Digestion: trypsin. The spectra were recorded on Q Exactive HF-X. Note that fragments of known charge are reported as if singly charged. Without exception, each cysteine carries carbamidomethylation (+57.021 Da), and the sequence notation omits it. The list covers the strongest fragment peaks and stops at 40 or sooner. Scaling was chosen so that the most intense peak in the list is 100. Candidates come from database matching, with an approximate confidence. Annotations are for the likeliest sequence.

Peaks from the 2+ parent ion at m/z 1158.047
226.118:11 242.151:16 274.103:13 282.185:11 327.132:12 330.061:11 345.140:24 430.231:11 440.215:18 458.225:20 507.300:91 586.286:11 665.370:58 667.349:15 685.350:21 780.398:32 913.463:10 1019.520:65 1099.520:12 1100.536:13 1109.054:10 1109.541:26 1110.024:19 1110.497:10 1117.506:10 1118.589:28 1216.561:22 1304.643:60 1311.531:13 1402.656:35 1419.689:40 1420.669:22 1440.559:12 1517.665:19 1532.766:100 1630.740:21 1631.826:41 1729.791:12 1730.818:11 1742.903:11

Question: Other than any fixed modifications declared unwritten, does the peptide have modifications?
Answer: Yes, list phosphorylation on S14 and a heavy SILAC label on R22.

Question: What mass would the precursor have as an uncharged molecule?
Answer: (m/z − 1.00728) × 2 = 2314.079 Da.

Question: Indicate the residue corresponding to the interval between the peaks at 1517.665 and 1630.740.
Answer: The spacing comes out at 113.075. That corresponds to leucine or isoleucine (L/I), residue mass 113.084.

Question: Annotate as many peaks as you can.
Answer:
- y(2)+ +TR[+6.0201], 282.185
- y(4)+ +PQ, 507.300
- y(6)+ +GT, 665.370
- y(7)+ +D, 780.398
- y(10)+ +GS[+79.9663]L, 1117.506
- y(11)+ +V, 1216.561
- y(13)+ +GE, 1402.656
- y(14)+ +D, 1517.665
- y(15)+ +L, 1630.740
- y(16)+ +V, 1729.791
- b(3)+ +SEG, 274.103
- b(4)+ +A, 345.140
- b(5)+ +L, 458.225
- b(6)+ +Q, 586.286
- b(7)+ +V, 685.350
- b(9)+ +LD, 913.463
- b(11)+ +GE, 1099.520
- y(10)-H3PO4+, 1019.520
- y(11)-H3PO4+, 1118.589
- y(13)-H3PO4+, 1304.643
- y(14)-H3PO4+, 1419.689
- y(15)-H3PO4+, 1532.766
- y(16)-H3PO4+, 1631.826
- b(4)-H2O+, 327.132
- b(5)-H2O+, 440.215
- b(7)-H2O+, 667.349
- a(5)+, 430.231
- prec-H3PO4++, 1109.054
- int. PQ, 226.118
- int. LQ, 242.151

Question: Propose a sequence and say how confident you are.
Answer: SEGALQVLDGEVGS[+79.9663]LDGTPQTR[+6.0201]
Estimated probability: 99%

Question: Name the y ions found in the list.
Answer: y2, y4, y6, y7, y10, y11, y13, y14, y15 and y16.

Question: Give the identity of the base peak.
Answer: Ion y(15)-H3PO4+ is the peak at m/z 1532.766: the last 15 residues (LDGEVGSLDGTPQTR), charge 1+ after loss of phosphoric acid.

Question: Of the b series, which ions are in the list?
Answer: b3, b4, b5, b6, b7, b9 and b11.

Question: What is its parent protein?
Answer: KN motif and ankyrin repeat domain-containing protein 3 (KANK3, Q6NY19), residues 280 to 301.